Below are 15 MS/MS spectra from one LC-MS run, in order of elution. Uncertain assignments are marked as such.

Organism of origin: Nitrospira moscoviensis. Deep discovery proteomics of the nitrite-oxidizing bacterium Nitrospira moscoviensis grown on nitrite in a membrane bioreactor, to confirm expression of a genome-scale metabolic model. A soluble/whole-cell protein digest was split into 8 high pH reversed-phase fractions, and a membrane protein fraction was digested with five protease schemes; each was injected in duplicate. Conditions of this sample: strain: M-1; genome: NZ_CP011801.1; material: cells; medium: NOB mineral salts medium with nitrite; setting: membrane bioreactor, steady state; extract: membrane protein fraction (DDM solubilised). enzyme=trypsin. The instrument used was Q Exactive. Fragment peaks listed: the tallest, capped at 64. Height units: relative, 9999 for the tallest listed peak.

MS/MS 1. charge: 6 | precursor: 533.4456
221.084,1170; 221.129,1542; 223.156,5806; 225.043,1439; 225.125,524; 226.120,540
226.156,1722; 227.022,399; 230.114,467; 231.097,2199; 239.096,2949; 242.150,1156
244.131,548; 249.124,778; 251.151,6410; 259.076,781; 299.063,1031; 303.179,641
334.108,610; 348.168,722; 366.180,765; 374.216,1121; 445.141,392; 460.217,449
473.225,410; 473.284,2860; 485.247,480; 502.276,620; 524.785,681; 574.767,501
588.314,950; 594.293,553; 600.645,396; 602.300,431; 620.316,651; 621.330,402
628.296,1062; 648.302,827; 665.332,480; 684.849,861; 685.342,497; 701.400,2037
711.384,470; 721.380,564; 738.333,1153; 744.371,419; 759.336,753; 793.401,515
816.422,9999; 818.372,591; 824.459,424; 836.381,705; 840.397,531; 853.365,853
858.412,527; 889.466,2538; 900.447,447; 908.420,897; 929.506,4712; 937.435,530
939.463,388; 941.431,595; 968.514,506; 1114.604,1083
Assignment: FTDKQSETQTVLQM(+15.99)ADLKPKPATEESKK via the M+1 peak [85%]
Explained intensity: 14%
Explained peaks: 221.129 -> a2; 249.124 -> b2; 460.217 -> b8-H2O^2; 574.767 -> b10-H2O^2; 602.300 -> b5-H2O; 620.316 -> b5; 721.380 -> y6; 818.372 -> b7-H2O; 836.381 -> b7; 889.466 -> y8; 900.447 -> y16-NH3^2; 937.435 -> b8; 1114.604 -> y10

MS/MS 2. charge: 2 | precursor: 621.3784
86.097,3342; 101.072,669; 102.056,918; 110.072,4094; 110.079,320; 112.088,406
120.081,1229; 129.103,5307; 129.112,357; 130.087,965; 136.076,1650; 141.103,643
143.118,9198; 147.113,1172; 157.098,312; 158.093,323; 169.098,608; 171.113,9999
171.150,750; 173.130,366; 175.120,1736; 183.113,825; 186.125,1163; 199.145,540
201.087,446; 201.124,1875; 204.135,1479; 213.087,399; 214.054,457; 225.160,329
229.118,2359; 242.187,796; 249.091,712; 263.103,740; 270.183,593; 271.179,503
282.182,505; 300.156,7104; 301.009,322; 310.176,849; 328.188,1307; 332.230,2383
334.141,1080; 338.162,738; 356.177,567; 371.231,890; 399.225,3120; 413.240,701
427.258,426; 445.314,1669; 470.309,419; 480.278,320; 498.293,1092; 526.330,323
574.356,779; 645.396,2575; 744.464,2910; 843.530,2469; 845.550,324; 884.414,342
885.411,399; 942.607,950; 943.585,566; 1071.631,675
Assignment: AVEVVVAELK(+57.02)K [75%]
Explained peaks: 86.097 -> immonium L/I; 102.056 -> immonium E; 129.103 -> y1-H2O; 130.087 -> y1-NH3; 143.118 -> a2; 147.113 -> y1; 171.113 -> b2; 171.150 -> int(VV-CO); 199.145 -> int(VV); 201.087 -> int(AE); 201.124 -> int(VE-CO); 229.118 -> int(VE); 270.183 -> int(VVA); 300.156 -> b3; 310.176 -> int(VEV-H2O); 328.188 -> int(VEV); 332.230 -> y2; 371.231 -> a4; 399.225 -> b4; 413.240 -> int(VAEL); 427.258 -> int(VEVV); 445.314 -> y3; 480.278 -> b5-H2O; 498.293 -> b5; 574.356 -> y4; 645.396 -> y5; 744.464 -> y6; 843.530 -> y7; 942.607 -> y8

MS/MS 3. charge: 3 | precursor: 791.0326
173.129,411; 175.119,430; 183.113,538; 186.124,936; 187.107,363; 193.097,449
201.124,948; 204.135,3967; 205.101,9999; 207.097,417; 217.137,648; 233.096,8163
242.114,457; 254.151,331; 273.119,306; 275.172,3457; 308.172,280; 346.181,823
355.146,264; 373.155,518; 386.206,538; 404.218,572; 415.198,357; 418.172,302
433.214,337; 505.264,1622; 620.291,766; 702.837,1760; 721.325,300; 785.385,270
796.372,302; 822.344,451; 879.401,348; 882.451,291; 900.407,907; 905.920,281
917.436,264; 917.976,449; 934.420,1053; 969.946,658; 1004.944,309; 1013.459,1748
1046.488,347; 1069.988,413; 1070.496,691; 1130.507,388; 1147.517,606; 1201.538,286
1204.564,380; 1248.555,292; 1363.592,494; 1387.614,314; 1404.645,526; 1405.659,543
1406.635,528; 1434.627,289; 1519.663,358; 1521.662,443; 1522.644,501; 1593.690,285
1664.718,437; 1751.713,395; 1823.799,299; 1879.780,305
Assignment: TMISAGGYADTRPVESN(+0.98)DTEAGK [98%]
Explained intensity: 74%
Explained peaks: 173.129 -> int(IS-CO); 183.113 -> int(IS-H2O); 186.124 -> y2-H2O; 187.107 -> y2-NH3; 201.124 -> int(IS); 204.135 -> y2; 205.101 -> a2; 233.096 -> b2; 273.119 -> int(SAGG); 275.172 -> y3; 346.181 -> b3; 386.206 -> y4-H2O; 404.218 -> y4; 415.198 -> b4-H2O; 433.214 -> b4; 505.264 -> y5; 620.291 -> y6; 702.837 -> y13^2; 822.344 -> y8; 905.920 -> y17^2; 934.420 -> y18^2; 969.946 -> y19^2; 1004.944 -> y20-NH3^2; 1013.459 -> y20^2; 1069.988 -> y21^2; 1070.496 -> y21^2 13C; 1147.517 -> y11

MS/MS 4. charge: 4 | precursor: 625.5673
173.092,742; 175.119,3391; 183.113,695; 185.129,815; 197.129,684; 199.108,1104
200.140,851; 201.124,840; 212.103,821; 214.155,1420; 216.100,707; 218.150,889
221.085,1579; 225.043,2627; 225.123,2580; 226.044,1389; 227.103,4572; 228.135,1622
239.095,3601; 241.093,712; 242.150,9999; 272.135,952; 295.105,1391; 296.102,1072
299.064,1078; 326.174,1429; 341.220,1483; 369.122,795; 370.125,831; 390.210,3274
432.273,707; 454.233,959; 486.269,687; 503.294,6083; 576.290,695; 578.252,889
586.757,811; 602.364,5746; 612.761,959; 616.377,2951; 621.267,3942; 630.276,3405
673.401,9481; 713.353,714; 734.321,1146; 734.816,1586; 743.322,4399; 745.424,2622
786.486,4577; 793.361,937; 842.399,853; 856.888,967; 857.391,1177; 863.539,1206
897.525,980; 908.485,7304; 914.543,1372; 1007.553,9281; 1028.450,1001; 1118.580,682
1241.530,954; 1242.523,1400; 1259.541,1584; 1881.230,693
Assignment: QYRQHEADSGSPEVQIAVLTNR via the M+1 peak [99%]
Explained intensity: 63%
Explained peaks: 175.119 -> y1; 185.129 -> int(IA); 199.108 -> int(PE-CO); 200.140 -> int(VQ-CO); 214.155 -> int(QI-CO); 216.100 -> int(TN); 227.103 -> int(PE); 228.135 -> int(VQ); 242.150 -> int(QI); 272.135 -> y2-NH3; 326.174 -> int(PEV); 341.220 -> int(VQI); 390.210 -> y3; 454.233 -> int(PEVQ); 486.269 -> y4-NH3; 503.294 -> y4; 576.290 -> b4; 586.757 -> b10^2; 602.364 -> y5; 621.267 -> b11-H2O^2; 630.276 -> b11^2; 673.401 -> y6; 713.353 -> b5; 734.321 -> b13-H2O^2; 734.816 -> b13-NH3^2; 743.322 -> b13^2; 786.486 -> y7; 842.399 -> b6; 856.888 -> b15^2; 857.391 -> b15^2 13C; 897.525 -> y8-NH3; 914.543 -> y8; 1028.450 -> b8; 1241.530 -> b11-H2O; 1242.523 -> b11-NH3; 1259.541 -> b11

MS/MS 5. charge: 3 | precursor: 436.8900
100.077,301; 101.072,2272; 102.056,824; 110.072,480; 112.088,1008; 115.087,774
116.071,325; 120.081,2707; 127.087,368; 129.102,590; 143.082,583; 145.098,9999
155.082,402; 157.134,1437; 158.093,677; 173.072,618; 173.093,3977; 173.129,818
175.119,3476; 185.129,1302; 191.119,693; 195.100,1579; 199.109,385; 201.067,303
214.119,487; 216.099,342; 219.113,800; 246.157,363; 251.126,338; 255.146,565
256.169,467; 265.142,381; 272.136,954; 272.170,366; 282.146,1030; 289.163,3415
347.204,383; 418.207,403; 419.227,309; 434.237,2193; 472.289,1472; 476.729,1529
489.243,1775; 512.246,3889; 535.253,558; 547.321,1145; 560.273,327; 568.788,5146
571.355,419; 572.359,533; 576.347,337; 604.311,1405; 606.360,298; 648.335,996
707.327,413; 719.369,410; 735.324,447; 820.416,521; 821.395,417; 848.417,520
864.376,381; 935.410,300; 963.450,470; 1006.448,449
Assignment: TAIAAALADAENR + a sodium ion in place of a proton (+21.982 Da) (site open) [90%]
Explained peaks: 102.056 -> immonium E; 112.088 -> immonium R-NH3; 115.087 -> int(AA-CO); 143.082 -> int(AA); 145.098 -> a2; 155.082 -> b2-H2O; 157.134 -> int(AI-CO); 158.093 -> y1-NH3; 173.093 -> b2; 175.119 -> y1; 185.129 -> int(AI); 214.119 -> int(AAA); 256.169 -> int(AIA); 272.136 -> y2-NH3; 289.163 -> y2; 418.207 -> y3; 476.729 -> y9^2; 489.243 -> y4; 512.246 -> y10^2; 560.273 -> y11-NH3^2; 568.788 -> y11^2; 604.311 -> y12^2; 820.416 -> b9

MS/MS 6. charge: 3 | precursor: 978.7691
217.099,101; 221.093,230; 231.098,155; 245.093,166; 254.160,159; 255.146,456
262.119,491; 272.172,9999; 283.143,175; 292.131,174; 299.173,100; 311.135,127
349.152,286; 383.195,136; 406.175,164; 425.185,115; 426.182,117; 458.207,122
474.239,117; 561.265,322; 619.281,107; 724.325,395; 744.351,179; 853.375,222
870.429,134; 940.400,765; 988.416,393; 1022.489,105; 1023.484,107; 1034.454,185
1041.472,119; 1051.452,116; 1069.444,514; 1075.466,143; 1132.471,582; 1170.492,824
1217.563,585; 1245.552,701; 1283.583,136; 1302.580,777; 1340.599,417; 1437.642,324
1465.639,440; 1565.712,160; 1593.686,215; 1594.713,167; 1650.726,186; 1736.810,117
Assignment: FNYYREDSGIGYQGLTESEYSSDPR via the M+1 peak [99%]
Explained intensity: 92%
Explained peaks: 221.093 -> int(GY); 231.098 -> int(TE); 245.093 -> b2-NH3; 254.160 -> y2-H2O; 255.146 -> y2-NH3; 262.119 -> b2; 272.172 -> y2; 292.131 -> int(YQ); 299.173 -> int(QGL); 349.152 -> int(GYQ); 406.175 -> int(GYQG); 425.185 -> b3; 474.239 -> y4; 561.265 -> y5; 724.325 -> y6; 744.351 -> b5; 853.375 -> y7; 940.400 -> y8; 988.416 -> b7; 1051.452 -> y9-H2O; 1069.444 -> y9; 1075.466 -> b8; 1132.471 -> b9; 1170.492 -> y10; 1217.563 -> a10; 1245.552 -> b10; 1283.583 -> y11; 1302.580 -> b11; 1340.599 -> y12; 1437.642 -> a12; 1465.639 -> b12; 1565.712 -> a13; 1593.686 -> b13; 1650.726 -> b14

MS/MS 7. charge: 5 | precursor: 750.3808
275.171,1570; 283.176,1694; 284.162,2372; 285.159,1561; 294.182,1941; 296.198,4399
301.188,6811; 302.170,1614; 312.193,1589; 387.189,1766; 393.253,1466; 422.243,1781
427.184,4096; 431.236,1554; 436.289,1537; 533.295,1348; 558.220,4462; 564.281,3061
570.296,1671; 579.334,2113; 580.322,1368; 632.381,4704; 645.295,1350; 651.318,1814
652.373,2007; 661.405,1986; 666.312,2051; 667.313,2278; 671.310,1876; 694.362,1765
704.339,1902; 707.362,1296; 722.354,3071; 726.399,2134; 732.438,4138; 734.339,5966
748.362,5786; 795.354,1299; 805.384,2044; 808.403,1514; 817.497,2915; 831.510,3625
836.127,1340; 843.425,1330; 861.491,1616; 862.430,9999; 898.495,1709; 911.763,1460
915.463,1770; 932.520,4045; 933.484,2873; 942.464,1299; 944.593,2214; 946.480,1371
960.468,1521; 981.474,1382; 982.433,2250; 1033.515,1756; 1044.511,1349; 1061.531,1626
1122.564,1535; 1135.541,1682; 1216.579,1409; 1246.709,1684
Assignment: TVTFM(+15.99)PKPIFGDN(+0.98)GSGMHTHQSIWKDGKPLFAGK via the M+1 peak [40%]; else TVTFMPKPIFGDNGSGM(+15.99)HTHQSIWKDGKPLFAGK via the M+2 peak [30%]; else TVTFM(+15.99)PKPIFGDNGSGMHTHQSIWKDGKPLFAGK via the M+2 peak [15%]
Explained peaks for the first candidate: 275.171 -> y3; 284.162 -> b3-H2O; 302.170 -> b3; 422.243 -> y4; 431.236 -> b4-H2O; 632.381 -> y6; 694.362 -> y18^3; 805.384 -> b15^2; 817.497 -> y8; 898.495 -> y16-NH3^2; 932.520 -> y9; 1246.709 -> y11

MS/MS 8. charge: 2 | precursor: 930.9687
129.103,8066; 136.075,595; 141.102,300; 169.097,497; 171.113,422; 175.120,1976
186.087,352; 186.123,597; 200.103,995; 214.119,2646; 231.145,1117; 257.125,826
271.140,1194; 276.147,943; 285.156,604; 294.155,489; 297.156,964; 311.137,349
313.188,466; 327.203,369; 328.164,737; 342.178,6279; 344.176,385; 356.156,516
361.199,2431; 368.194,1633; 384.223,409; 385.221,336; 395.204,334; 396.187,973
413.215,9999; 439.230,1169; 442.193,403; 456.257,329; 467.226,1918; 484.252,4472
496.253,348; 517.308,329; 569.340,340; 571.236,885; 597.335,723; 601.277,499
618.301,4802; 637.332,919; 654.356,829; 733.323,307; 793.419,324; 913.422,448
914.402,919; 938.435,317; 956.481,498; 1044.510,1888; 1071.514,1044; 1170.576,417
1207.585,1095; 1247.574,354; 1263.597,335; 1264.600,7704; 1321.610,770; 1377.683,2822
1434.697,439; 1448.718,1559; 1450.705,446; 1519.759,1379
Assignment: (+57.02)-VGQAAIGYIPTDQEWR [70%]
Explained peaks: 129.103 -> a1; 136.075 -> immonium Y; 171.113 -> int(IG); 175.120 -> y1; 186.087 -> int(GQ); 186.123 -> a2; 200.103 -> int(QA); 214.119 -> b2; 257.125 -> int(GQA); 271.140 -> int(QAA); 313.188 -> int(AAIG); 328.164 -> int(GQAA); 342.178 -> b3; 344.176 -> y2-NH3; 361.199 -> y2; 384.223 -> int(QAAI); 385.221 -> a4; 395.204 -> b4-H2O; 396.187 -> b4-NH3; 413.215 -> b4; 442.193 -> int(PTDQ); 456.257 -> a5; 467.226 -> b5-NH3; 484.252 -> b5; 569.340 -> a6; 571.236 -> int(PTDQE); 597.335 -> b6; 601.277 -> y4-NH3; 618.301 -> y4; 637.332 -> b7-NH3; 654.356 -> b7; 733.323 -> y5; 913.422 -> y7-H2O; 914.402 -> y7-NH3; 1044.510 -> y8; 1207.585 -> y9; 1247.574 -> y10-NH3; 1264.600 -> y10; 1377.683 -> y11; 1448.718 -> y12; 1519.759 -> y13

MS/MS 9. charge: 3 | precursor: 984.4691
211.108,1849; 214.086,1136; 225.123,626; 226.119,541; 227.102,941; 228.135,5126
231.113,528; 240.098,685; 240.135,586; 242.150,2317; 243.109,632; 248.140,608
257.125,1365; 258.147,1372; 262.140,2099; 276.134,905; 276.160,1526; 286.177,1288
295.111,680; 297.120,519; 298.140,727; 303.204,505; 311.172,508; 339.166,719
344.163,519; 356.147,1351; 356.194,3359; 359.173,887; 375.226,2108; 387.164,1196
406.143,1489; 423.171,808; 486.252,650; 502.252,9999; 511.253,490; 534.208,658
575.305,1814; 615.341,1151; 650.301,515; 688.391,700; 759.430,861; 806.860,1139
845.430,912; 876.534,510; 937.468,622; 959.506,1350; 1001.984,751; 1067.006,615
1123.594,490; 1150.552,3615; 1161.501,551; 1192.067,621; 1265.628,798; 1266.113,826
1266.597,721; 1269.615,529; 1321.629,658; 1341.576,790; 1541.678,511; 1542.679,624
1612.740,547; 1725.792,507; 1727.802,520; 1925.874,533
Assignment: VQQFM(+15.99)PAEEGSERLQEDAEALAELDK via the M+2 peak [90%]
Explained intensity: 36%
Explained peaks: 211.108 -> b2-NH3; 228.135 -> b2; 262.140 -> y2; 298.140 -> int(PAE); 339.166 -> b3-NH3; 356.194 -> b3; 375.226 -> y3; 423.171 -> int(QFM(+15.99)); 575.305 -> y5; 650.301 -> b5; 688.391 -> y6; 759.430 -> y7; 937.468 -> y17^2; 959.506 -> y9; 1001.984 -> y18^2; 1150.552 -> y21^2

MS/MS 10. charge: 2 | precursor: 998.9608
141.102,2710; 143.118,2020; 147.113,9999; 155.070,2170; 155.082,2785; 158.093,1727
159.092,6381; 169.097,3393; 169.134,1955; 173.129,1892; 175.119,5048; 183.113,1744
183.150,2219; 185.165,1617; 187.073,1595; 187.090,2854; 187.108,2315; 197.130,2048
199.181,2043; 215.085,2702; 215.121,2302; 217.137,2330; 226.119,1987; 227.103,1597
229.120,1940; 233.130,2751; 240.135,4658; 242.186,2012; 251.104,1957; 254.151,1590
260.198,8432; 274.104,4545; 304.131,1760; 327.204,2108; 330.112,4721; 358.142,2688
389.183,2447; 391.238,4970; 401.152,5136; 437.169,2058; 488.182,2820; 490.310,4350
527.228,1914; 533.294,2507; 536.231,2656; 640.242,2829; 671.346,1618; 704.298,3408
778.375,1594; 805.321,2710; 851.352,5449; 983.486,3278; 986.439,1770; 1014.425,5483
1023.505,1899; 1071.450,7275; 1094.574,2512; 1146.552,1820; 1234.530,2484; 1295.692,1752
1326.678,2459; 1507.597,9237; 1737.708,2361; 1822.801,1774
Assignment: M(+15.99)LD(-18.01)ASSTFYGYSADVMLK [85%]
Explained intensity: 43%
Explained peaks: 147.113 -> y1; 197.130 -> b2-CH4SO; 233.130 -> a2; 242.186 -> y2-H2O; 260.198 -> y2; 274.104 -> int(SAD); 358.142 -> b3; 391.238 -> y3; 437.169 -> int(YSAD); 490.310 -> y4; 704.298 -> b7; 851.352 -> b8; 983.486 -> y9; 1014.425 -> b9; 1071.450 -> b10; 1146.552 -> y10; 1234.530 -> b11; 1507.597 -> b14; 1737.708 -> b16

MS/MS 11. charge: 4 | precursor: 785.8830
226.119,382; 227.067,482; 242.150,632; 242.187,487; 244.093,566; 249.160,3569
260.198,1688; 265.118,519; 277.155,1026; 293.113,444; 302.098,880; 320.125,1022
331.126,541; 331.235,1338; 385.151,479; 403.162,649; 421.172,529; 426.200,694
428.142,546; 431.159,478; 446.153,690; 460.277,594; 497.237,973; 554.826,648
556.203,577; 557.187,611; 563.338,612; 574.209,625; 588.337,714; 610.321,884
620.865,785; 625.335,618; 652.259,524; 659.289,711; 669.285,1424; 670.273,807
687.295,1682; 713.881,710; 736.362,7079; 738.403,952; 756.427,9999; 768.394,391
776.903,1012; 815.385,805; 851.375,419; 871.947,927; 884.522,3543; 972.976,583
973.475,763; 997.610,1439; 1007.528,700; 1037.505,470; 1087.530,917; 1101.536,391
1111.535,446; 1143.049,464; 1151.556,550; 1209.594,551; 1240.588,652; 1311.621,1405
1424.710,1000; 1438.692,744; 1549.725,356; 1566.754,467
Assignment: LYEDGFIQTQSDGLSRLDIHDPWFMR via the M+1 peak [90%]
Explained intensity: 29%
Explained peaks: 249.160 -> a2; 277.155 -> b2; 302.098 -> int(EDG); 320.125 -> int(DGF); 331.126 -> int(QSD); 426.200 -> y6^2; 736.362 -> y5; 871.947 -> y14^2; 972.976 -> y16^2; 973.475 -> y16^2 13C; 1087.530 -> y18^2; 1101.536 -> y8; 1143.049 -> y19-NH3^2; 1151.556 -> y19^2; 1549.725 -> b14-H2O

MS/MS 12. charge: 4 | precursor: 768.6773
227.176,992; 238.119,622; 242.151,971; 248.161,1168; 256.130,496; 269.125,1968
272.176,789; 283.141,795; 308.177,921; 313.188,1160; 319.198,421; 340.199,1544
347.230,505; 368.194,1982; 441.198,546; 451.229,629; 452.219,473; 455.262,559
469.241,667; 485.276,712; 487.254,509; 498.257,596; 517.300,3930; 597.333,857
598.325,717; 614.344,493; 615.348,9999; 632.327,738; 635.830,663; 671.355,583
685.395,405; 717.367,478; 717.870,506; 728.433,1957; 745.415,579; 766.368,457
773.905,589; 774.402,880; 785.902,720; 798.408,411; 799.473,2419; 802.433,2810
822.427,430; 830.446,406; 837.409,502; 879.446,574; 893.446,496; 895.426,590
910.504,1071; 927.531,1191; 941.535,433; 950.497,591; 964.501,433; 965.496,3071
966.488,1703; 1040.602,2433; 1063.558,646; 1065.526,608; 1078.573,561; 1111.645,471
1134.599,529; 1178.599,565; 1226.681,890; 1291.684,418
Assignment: VSNPASLEVAGFRNQYLIALQALPGNVTK via the M+1 peak [90%]
Explained intensity: 56%
Explained peaks: 227.176 -> int(LI); 238.119 -> int(PAS-H2O); 242.151 -> int(LQ); 248.161 -> y2; 256.130 -> int(PAS); 269.125 -> int(PGN); 283.141 -> b3-H2O; 308.177 -> y6^2; 313.188 -> int(ALQ); 347.230 -> y3; 368.194 -> int(PGNV); 451.229 -> b5-H2O; 452.219 -> b5-NH3; 455.262 -> y9-H2O^2; 469.241 -> b5; 498.257 -> int(PASLE); 597.333 -> y6-H2O; 598.325 -> y6-NH3; 615.348 -> y6; 728.433 -> y7; 785.902 -> b15^2; 798.408 -> b8; 799.473 -> y8; 910.504 -> y9-NH3; 927.531 -> y9; 941.535 -> y17-NH3^2; 950.497 -> b10-H2O; 1040.602 -> y10; 1111.645 -> y11

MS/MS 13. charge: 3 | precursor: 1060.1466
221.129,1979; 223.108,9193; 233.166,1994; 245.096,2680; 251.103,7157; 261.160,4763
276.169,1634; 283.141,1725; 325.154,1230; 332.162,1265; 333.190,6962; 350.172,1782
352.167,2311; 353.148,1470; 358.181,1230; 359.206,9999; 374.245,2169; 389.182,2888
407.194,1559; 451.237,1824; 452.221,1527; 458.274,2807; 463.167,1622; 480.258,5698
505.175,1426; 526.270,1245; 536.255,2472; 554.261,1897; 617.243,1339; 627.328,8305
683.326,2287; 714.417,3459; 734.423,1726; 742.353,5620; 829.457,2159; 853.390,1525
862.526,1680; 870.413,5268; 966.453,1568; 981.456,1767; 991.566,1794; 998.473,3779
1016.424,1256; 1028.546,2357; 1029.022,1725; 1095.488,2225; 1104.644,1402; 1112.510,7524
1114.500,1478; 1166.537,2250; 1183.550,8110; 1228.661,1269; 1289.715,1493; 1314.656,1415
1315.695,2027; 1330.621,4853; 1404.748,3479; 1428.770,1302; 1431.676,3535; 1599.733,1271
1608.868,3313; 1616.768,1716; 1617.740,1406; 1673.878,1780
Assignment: SYVGFFVNNM(+15.99)EQEGQTFANQQDFFGTR via the M+1 peak [90%]
Explained intensity: 59%
Explained peaks: 223.108 -> a2; 251.103 -> b2; 276.169 -> y2; 332.162 -> b3-H2O; 333.190 -> y3; 350.172 -> b3; 352.167 -> int(GFF); 389.182 -> b4-H2O; 407.194 -> b4; 451.237 -> int(VGFF); 480.258 -> y4; 505.175 -> int(NNM(+15.99)E); 526.270 -> a5; 536.255 -> b5-H2O; 554.261 -> b5; 627.328 -> y5; 683.326 -> b6-H2O; 742.353 -> y6; 853.390 -> y7-NH3; 870.413 -> y7; 981.456 -> y8-NH3; 998.473 -> y8; 1095.488 -> y9-NH3; 1112.510 -> y9; 1166.537 -> y10-NH3; 1183.550 -> y10; 1330.621 -> y11; 1431.676 -> y12; 1599.733 -> y14-NH3

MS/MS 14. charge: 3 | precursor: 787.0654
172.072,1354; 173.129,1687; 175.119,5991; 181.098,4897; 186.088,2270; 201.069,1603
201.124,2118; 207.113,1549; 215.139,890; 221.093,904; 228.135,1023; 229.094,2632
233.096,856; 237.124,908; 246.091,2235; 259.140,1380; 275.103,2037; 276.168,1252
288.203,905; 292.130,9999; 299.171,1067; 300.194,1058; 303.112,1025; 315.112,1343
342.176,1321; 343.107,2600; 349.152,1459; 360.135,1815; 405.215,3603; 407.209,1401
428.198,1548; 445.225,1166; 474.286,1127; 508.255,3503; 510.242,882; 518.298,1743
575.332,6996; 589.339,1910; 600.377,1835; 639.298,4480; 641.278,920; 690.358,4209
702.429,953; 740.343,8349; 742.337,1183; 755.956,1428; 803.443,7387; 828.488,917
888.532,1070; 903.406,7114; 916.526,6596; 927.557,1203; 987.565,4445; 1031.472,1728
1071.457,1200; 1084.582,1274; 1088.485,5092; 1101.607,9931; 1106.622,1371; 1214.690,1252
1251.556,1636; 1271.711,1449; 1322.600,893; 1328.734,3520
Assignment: YQIIKELFAYGQYTMTMTR via the M+2 peak [99%]
Explained intensity: 40%
Explained peaks: 175.119 -> y1; 259.140 -> y2-NH3; 275.103 -> b2-NH3; 276.168 -> y2; 292.130 -> b2; 349.152 -> int(YGQ); 405.215 -> b3; 407.209 -> y3; 508.255 -> y4; 518.298 -> b4; 639.298 -> y5; 740.343 -> y6; 888.532 -> b7; 903.406 -> y7; 1031.472 -> y8; 1071.457 -> y9-NH3; 1088.485 -> y9; 1106.622 -> b9; 1251.556 -> y10; 1322.600 -> y11

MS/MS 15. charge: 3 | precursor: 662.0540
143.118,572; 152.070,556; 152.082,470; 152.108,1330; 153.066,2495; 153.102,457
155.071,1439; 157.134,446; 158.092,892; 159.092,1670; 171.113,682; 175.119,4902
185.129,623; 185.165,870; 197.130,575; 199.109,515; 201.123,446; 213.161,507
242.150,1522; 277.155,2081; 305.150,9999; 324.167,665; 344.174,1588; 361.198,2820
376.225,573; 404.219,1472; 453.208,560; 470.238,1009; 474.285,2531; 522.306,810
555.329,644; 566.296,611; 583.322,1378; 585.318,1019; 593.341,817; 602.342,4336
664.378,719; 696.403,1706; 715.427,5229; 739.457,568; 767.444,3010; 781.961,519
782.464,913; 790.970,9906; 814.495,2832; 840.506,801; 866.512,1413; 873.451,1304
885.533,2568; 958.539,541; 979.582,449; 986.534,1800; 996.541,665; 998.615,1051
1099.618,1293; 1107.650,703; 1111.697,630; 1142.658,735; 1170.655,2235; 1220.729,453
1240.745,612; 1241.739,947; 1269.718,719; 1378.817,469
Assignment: (+27.99)-YLVPSRELLAVLQLWR [90%]
Explained intensity: 79%
Explained peaks: 143.118 -> int(AV-CO); 157.134 -> int(LA-CO); 158.092 -> y1-NH3; 159.092 -> immonium W; 171.113 -> int(AV); 175.119 -> y1; 185.129 -> int(LA); 185.165 -> int(LV-CO); 197.130 -> int(VP); 213.161 -> int(LV); 242.150 -> int(LQ); 277.155 -> a2; 305.150 -> b2; 344.174 -> y2-NH3; 361.198 -> y2; 376.225 -> a3; 404.219 -> b3; 470.238 -> int(PSRE); 474.285 -> y3; 583.322 -> int(PSREL); 585.318 -> y4-NH3; 602.342 -> y4; 696.403 -> int(PSRELL); 715.427 -> y5; 781.961 -> y13-H2O^2; 782.464 -> y13-H2O^2 13C; 790.970 -> y13^2; 814.495 -> y6; 840.506 -> y14^2; 873.451 -> b7; 885.533 -> y7; 958.539 -> a8; 986.534 -> b8; 998.615 -> y8; 1099.618 -> b9; 1111.697 -> y9; 1142.658 -> a10; 1170.655 -> b10; 1240.745 -> y10; 1269.718 -> b11